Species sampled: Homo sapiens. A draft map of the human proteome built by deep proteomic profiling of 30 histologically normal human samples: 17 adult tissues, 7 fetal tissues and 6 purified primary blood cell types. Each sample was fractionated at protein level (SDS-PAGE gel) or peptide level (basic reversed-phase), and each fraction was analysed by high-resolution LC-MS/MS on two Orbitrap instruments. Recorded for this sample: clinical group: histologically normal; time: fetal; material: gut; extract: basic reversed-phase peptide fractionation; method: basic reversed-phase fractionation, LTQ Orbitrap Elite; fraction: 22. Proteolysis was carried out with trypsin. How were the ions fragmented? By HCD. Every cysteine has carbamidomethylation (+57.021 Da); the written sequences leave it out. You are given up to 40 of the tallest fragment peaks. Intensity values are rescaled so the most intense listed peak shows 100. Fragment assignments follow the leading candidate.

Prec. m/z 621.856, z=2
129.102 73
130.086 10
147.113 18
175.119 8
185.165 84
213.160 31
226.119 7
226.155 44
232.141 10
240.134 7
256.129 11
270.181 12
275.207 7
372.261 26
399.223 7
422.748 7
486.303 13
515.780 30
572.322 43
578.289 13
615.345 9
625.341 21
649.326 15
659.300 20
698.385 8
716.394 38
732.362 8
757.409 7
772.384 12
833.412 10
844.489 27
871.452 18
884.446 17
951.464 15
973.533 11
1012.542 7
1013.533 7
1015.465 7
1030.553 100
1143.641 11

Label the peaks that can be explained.
y_1+ at 147.11 | y_2+ at 275.21 | y_3+ at 372.26 | y_4+ at 486.30 | y_5+ at 615.35 | y_6+ at 716.39 | y_7+ at 844.49 | y_7++ at 422.75 | y_8+ at 973.53 | y_9+ at 1030.55 | y_9++ at 515.78 | y_10+ at 1143.64 | y_10++ at 572.32 | b_2+ at 213.16 | b_3+ at 270.18 | b_4+ at 399.22 | b_7+ at 757.41 | b_8+ at 871.45 | y_1-H2O+ at 129.10 | y_1-NH3+ at 130.09 | y_6-H2O+ at 698.39 | y_9-H2O+ at 1012.54 | y_9-NH3+ at 1013.53 | a_2+ at 185.17 | internal PK at 226.16

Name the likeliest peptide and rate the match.
1. VLGEKTENPKK: 99%

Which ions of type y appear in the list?
y1, y2, y3, y4, y5, y6, y7, y8, y9 and y10.

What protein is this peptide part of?
Glycodelin (PAEP, P09466), residues 89 to 99.

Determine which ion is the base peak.
m/z 1030.553, ion y_9+, the last 9 residues (GEKTENPKK), charge 1+.